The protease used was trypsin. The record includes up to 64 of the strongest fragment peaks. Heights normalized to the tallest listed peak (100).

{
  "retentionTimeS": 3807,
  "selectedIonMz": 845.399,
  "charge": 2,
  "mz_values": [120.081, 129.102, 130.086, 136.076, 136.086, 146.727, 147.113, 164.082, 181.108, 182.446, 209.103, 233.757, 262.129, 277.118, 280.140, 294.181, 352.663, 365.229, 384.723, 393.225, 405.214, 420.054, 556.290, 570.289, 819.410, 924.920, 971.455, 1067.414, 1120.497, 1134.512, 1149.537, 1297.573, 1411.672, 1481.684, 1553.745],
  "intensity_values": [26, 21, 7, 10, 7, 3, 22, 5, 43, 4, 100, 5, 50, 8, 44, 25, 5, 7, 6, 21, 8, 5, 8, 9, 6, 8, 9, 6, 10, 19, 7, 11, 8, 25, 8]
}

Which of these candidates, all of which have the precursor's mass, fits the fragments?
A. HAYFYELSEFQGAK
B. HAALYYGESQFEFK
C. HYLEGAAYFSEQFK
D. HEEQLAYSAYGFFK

Final answer: B, HAALYYGESQFEFK. How many b and y ions does each candidate match? 3 for A, 12 for B, 2 for C and 3 for D.

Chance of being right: 0.99
Peak identities: {"imm F": 120.081, "y1-H2O": 129.102, "y1-NH3": 130.086, "imm Y": 136.076, "y1": 147.113, "a2": 181.108, "b2": 209.103, "b3-H2O": 262.129, "FE internal": 277.118, "b3": 280.140, "y2": 294.181, "a4": 365.229, "b4": 393.225, "y3-H2O": 405.214, "b5": 556.290, "y4": 570.289, "y8": 971.455, "b10": 1120.497, "y9": 1134.512, "y10": 1297.573, "y12": 1481.684}